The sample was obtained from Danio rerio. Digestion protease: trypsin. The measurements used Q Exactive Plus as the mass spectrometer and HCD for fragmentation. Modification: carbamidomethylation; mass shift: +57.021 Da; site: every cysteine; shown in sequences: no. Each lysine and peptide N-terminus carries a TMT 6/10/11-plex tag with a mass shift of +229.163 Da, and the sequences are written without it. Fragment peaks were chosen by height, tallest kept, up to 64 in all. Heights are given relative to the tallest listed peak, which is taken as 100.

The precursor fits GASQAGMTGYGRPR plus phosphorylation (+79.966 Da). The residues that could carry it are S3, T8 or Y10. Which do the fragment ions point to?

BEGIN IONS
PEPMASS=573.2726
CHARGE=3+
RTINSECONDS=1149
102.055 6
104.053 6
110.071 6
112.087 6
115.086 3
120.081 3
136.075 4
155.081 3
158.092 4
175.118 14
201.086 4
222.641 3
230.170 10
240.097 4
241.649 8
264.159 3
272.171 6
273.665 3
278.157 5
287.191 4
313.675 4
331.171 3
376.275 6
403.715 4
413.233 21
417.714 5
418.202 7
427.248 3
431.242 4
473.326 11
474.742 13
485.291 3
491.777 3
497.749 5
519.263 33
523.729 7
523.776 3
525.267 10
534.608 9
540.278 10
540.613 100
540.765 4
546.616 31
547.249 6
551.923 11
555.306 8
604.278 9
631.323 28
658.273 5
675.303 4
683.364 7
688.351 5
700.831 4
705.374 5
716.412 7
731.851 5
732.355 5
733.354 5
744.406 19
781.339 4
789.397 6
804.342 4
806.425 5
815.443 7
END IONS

Agreement with y7++ at 403.715, y9++ at 497.749 and y7 at 806.425 is found for S3 but not for T8. Compatible with y9++ at 497.749, y6 at 705.374 and y7 at 806.425: S3. Not compatible: Y10. The site turns out to be S3: GAS(+79.97)QAGMTGYGRPR.

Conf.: 0.99
Fragment matches:
175.118: y1 +R
272.171: y2 +P
485.291: y4 +GR
705.374: y6 +GY
806.425: y7 +T
403.715: y7++
497.749: y9++ +GM
287.191: b1 +G
781.339: b6
158.092: y1-NH3
631.323: y5-NH3
688.351: y6-NH3
789.397: y7-NH3
427.248: b3-H3PO4
555.306: b4-H3PO4
683.364: b6-H3PO4
540.613: prec-H3PO4+++
104.053: imm(M)
112.087: imm(R-NH3)
136.075: imm(Y)
230.170: tag ion